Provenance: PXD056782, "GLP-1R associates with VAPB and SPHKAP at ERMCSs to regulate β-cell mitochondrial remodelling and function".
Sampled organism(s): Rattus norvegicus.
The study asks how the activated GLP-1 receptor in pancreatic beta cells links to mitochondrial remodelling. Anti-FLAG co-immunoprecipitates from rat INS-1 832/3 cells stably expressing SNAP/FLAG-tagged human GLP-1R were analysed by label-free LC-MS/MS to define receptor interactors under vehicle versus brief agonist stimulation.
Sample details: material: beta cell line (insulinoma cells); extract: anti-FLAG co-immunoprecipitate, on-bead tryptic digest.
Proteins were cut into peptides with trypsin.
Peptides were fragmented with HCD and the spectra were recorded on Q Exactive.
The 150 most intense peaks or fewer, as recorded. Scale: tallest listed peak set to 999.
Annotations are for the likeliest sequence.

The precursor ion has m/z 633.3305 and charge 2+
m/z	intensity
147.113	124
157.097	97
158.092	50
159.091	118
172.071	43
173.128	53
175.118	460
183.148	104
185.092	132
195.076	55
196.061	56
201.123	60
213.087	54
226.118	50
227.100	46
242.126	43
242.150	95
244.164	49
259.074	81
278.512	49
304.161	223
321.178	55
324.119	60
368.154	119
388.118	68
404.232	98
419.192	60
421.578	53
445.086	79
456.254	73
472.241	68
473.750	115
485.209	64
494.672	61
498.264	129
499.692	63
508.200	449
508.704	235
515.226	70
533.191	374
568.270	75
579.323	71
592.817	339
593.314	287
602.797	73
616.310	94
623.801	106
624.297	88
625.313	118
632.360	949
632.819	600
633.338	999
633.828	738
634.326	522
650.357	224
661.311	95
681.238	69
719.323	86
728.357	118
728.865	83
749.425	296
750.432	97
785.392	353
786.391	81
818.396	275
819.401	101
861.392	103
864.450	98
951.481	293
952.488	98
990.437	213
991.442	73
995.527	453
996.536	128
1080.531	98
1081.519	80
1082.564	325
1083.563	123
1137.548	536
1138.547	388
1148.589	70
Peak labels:
158.092 y1-NH3
175.118 y1
579.323 y4
650.357 y5
749.425 y6
750.432 y6 isotope
864.450 y7
951.481 y8
952.488 y8 isotope
1080.531 y9
1137.548 y10
1138.547 y10 isotope
Best candidate: KGESDVAYIQR (0.99)
Molecular formula: C54H88N16O19 | Monoisotopic mass: 1264.6412 Da | Precursor mass error: +4.2 ppm | Share of listed intensity explained: 19% | Observed mass: 1264.646 Da | Stretches of unproven order: Y8-Q10